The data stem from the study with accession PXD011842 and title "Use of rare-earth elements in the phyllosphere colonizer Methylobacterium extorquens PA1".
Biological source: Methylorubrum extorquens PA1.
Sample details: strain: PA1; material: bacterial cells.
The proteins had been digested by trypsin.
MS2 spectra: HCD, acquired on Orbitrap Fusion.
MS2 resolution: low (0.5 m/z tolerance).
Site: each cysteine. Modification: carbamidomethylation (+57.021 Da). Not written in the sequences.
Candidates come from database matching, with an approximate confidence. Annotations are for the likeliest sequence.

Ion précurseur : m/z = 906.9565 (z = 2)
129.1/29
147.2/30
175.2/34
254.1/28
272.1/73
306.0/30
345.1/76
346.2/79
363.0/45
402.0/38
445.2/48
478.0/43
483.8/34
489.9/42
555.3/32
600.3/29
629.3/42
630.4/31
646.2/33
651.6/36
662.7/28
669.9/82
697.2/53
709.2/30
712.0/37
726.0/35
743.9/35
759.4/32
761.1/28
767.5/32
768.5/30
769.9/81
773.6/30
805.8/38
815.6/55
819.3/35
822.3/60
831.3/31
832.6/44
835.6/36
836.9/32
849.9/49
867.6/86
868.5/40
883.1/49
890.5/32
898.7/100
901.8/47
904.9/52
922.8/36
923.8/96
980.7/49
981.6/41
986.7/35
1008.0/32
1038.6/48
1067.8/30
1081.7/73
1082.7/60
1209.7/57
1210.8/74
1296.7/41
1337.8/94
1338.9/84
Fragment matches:
- 175.2: y1
- 345.1: b3-H2O
- 346.2: y3
- 363.0: b3
- 445.2: y4
- 629.3: y6
- 726.0: y15(2+)
- 867.6: y8
- 868.5: y8+i
- 980.7: y9
- 1081.7: y10
- 1082.7: y10+i
- 1209.7: y12
- 1337.8: y14
- 1338.9: y14+i
Assignment: DCSIGAGATLTHALVGNR
Confidence: almost certain
Runners-up: none in contention
PTMs: only the fixed ones
Chemical formula: C74H125N25O26S
Monoisotopic mass: 1811.8948 Da
Intensity explained: 30%
Backbone bonds with an ion: 10 of 17
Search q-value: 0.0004
Source protein: UDP-3-O-acylglucosamine N-acyltransferase (lpxD, A9W4H0)
Position in protein: 170-187
Organism: Methylorubrum extorquens
Precursor neutral mass: 1811.898 Da